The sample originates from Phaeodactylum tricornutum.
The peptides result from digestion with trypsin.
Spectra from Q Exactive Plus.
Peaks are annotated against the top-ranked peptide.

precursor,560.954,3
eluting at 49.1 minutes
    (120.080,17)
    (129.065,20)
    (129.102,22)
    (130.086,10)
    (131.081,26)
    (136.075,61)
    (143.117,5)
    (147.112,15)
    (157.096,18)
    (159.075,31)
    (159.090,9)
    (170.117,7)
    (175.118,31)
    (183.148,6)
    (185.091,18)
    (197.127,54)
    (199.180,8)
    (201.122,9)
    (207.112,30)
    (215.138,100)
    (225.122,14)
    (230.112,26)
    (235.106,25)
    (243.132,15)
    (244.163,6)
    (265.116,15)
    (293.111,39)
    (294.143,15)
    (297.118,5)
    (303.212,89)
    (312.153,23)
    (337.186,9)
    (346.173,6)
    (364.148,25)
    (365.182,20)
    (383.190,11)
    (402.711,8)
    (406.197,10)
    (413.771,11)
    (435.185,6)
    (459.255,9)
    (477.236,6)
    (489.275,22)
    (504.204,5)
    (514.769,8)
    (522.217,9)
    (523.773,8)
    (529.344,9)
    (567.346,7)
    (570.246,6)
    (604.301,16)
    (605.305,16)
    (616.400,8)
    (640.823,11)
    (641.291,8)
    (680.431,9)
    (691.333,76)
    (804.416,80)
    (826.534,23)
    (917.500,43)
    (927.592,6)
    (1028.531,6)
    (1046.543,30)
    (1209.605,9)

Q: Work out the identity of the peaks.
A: SA-CO internal at 131.08, imm Y at 136.08, SA internal at 159.08, y1 at 175.12, IS internal at 201.12, AY-CO internal at 207.11, a2 at 215.14, b2-H2O at 225.12, SAA internal at 230.11, AY internal at 235.11, b2 at 243.13, YE-CO internal at 265.12, YE internal at 293.11, y5-NH3++ at 294.14, y2 at 303.21, b3-H2O at 312.15, y6++ at 346.17, AYE internal at 364.15, b4-H2O at 383.19, y7++ at 402.71, YEI internal at 406.20, AAYE internal at 435.19, y8++ at 459.26, y4 at 489.28, y9-H2O++ at 514.77, y9++ at 523.77, y5 at 604.30, y10++ at 605.31, y11++ at 640.82, y6 at 691.33, y7 at 804.42, y8 at 917.50, y9-H2O at 1028.53, y9 at 1046.54, y10 at 1209.61

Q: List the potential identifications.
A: EISAAYEILSDADKR - very strong

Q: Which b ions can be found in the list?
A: b2.

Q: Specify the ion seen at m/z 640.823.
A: The ion at m/z 640.823 is y11++, corresponding to the last 11 residues (AYEILSDADKR), charge 2+.